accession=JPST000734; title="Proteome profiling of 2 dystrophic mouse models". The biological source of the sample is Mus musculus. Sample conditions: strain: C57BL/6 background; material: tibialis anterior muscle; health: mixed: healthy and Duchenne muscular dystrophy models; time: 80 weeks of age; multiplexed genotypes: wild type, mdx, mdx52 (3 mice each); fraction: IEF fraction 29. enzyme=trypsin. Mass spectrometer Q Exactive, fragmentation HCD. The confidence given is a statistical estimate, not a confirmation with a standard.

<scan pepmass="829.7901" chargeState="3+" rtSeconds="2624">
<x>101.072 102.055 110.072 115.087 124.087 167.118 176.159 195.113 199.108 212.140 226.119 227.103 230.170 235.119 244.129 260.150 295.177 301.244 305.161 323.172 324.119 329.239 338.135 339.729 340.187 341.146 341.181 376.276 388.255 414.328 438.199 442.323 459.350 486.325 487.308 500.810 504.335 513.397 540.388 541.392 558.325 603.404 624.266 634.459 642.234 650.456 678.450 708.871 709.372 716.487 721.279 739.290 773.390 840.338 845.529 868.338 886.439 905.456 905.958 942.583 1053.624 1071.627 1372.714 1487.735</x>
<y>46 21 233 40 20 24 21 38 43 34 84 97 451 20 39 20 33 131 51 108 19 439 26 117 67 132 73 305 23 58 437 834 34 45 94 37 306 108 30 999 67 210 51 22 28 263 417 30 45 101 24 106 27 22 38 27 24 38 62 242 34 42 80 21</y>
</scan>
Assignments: y1 376.276 | y2 504.335 | y3 603.404 | y4 716.487 | y5 845.529 | y6 942.583 | y7 1071.627 | y10 1372.714 | y11 1487.735 | y14(2+) 905.456 | b1 329.239 | b2 442.323 | b3 541.392 | b4 678.450 | b4(2+) 339.729 | b5(2+) 388.255 | b7(2+) 500.810 | b8(2+) 558.325 | b11(2+) 708.871 | b12(2+) 773.390 | b14(2+) 886.439 | y2-H2O 486.325 | y2-NH3 487.308 | y7-H2O 1053.624 | a1 301.244 | a2 414.328 | a3 513.397 | a4 650.456 | internal PP-CO 167.118 | internal PP 195.113 | internal EP-CO 199.108 | internal PQ 226.119 | internal EP 227.103 | internal HP 235.119 | internal PPQ 323.172 | internal PEL 340.187 | internal PQD 341.146 | internal PPQD 438.199 | internal PPQDGE 624.266 | internal PQDGED 642.234 | imm(Q) 101.072 | imm(E) 102.055 | imm(H) 110.072 | tag ion 230.170 | b11(2+) iso1 709.372 | y14(2+) iso1 905.958
Rank 1: [+229.1629]-VLVHPPQDGEDEPELVQK[+229.1629], probability 0.99
Modifications: a TMT 6/10/11-plex tag on the N-terminus and a TMT 6/10/11-plex tag on K18
Monoisotopic mass: 2486.3422 Da
Explained intensity: 92%
Bonds covered: 14 of 17
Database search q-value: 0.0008
Order taken from the database: P6-Q7, G9-D11